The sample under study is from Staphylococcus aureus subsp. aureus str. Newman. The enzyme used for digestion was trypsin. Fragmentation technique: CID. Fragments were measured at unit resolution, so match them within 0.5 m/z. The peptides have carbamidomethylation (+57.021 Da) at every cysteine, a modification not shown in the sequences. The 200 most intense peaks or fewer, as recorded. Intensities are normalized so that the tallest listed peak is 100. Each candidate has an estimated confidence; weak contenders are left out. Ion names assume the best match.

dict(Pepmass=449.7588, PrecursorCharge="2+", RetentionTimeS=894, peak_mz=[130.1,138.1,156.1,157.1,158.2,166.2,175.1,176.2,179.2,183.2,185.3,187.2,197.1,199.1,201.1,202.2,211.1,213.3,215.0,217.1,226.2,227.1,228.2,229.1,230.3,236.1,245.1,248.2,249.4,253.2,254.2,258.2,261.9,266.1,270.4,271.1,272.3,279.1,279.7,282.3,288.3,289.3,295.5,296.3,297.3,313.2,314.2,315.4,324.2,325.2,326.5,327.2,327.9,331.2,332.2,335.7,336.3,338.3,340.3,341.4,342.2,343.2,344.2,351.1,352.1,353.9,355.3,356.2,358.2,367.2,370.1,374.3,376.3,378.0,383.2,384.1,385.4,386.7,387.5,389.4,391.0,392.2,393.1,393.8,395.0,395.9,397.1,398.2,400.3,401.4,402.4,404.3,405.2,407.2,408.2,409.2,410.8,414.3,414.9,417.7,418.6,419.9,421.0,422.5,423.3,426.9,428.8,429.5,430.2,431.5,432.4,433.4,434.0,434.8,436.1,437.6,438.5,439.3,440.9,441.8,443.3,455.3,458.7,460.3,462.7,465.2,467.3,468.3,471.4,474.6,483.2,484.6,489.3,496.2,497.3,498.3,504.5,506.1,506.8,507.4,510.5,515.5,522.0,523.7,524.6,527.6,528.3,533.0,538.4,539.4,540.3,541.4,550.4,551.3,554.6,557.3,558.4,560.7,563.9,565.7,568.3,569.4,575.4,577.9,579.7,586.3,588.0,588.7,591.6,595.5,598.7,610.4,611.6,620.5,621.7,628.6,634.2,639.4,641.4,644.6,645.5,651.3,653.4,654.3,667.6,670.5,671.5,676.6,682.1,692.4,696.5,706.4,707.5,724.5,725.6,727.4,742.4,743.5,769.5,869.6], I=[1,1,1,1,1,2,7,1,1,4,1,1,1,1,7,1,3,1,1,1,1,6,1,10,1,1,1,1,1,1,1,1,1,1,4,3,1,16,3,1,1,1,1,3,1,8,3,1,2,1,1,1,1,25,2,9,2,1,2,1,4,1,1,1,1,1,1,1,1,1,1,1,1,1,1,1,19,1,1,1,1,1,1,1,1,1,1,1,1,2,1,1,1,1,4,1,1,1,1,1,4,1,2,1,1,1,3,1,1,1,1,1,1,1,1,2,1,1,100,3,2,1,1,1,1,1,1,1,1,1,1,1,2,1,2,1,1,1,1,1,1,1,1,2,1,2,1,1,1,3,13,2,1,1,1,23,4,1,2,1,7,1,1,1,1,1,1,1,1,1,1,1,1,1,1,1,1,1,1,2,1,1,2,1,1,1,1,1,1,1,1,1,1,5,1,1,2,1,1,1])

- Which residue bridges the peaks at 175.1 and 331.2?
  Subtraction gives 156.1, which matches the residue mass of arginine (R) (156.1).

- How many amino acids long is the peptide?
  Residues: 7.

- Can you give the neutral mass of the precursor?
  Using (m/z − 1.00728) × 2, the mass is 897.503 Da.

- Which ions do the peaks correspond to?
  175.1 y1; 331.2 y2; 557.3 y4; 279.1 y4²⁺; 335.7 y5²⁺; 385.4 y6²⁺; 229.1 b2; 342.2 b3; 568.3 b5; 724.5 b6; 313.2 y2-H2O; 443.3 y3-NH3; 653.4 y5-NH3; 211.1 b2-H2O; 201.1 a2; 540.3 y4-NH3 or a5; 440.9 p-H2O²⁺; 558.4 y4 M+1; 569.4 b5 M+1; 654.3 y5-NH3 M+1; 725.6 b6 M+1

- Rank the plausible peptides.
  EVIPERR, probability 99%